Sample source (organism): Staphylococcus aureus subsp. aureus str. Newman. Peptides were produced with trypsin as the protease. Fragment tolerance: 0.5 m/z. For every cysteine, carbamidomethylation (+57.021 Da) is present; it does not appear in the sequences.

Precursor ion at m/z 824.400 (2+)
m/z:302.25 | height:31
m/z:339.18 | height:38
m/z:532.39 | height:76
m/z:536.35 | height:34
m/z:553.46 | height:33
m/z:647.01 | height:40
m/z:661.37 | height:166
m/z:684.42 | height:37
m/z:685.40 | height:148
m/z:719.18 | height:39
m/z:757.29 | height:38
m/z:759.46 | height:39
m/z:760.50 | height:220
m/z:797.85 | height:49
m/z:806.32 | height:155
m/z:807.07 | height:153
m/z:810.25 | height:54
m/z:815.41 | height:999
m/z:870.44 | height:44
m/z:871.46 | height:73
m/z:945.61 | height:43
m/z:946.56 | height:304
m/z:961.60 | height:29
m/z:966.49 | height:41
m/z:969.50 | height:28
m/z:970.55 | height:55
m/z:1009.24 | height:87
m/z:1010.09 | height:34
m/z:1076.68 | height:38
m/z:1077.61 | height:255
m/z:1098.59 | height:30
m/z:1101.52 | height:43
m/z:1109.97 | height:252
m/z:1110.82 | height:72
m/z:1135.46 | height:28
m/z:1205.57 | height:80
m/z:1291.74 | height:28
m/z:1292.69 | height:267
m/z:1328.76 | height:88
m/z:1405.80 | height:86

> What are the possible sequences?
QNISQMWVETEFK(+8) (confidence 0.99)

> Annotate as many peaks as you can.
815.41: parent-H2O^2, 946.56: y7, 1292.69: y10, 1077.61: y8, 760.50: y6, 661.37: y5, 685.40: b6-NH3, 1328.76: b11-H2O, 1405.80: y11, 1205.57: y9, 532.39: y4, 871.46: b7-NH3, 970.55: b8-NH3, 870.44: b7-H2O, 647.01: y10^2, 339.18: b3-NH3, 684.42: b6-H2O, 553.46: b5-H2O, 302.25: y2, 1098.59: b9-H2O, 969.50: b8-H2O

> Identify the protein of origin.
ribonucleoside-diphosphate reductase (nrdF, A0A0H3K6R4), residues 19 to 31.